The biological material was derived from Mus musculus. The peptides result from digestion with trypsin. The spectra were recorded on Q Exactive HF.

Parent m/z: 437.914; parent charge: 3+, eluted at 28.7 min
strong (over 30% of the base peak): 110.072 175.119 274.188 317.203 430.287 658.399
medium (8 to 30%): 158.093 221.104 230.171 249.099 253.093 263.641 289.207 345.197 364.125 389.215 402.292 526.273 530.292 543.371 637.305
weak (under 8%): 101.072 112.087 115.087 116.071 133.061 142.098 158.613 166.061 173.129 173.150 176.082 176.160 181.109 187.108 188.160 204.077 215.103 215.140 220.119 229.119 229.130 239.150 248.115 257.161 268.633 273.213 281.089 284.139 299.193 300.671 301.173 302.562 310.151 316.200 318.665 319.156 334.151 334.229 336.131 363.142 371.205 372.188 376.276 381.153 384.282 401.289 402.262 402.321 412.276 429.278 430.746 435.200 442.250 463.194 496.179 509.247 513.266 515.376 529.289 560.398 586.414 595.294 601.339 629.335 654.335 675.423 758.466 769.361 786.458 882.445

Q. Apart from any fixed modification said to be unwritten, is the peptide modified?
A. Yes, it is modified: a TMT 6/10/11-plex tag on the N-terminus.

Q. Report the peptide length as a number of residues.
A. A total of 9 residues.

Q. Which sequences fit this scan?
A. (+229.16)-SILDQHDVR
Confidence in the match: 99%

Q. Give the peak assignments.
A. y1 +R at 175.119, y2 +V at 274.188, y3 +D at 389.215, y4 +H at 526.273, y4++ at 263.641, y5 +Q at 654.335, y6 +D at 769.361, y7 +L at 882.445, b1 +(+229.16)-S at 317.203, b2 +I at 430.287, b3 +L at 543.371, b4 +D at 658.399, b5 +Q at 786.458, y1-NH3 at 158.093, y2-NH3 at 257.161, y3-H2O at 371.205, y3-NH3 at 372.188, y4-NH3 at 509.247, y5-NH3 at 637.305, y5-H2O++ at 318.665, y5-NH3++ at 319.156, b2-H2O at 412.276, a1 at 289.207, a2 at 402.292, a3 at 515.376, a5 at 758.466, int DV-CO at 187.108, int DV at 215.103, int LD at 229.119, int HD at 253.093, int DQH at 381.153, int DQHD at 496.179, immonium Q at 101.072, immonium H at 110.072, immonium R-NH3 at 112.087, intact tag at 230.171

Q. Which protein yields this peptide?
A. Prostamide/prostaglandin F synthase (Prxl2b, Q9DB60), residues 59 to 67.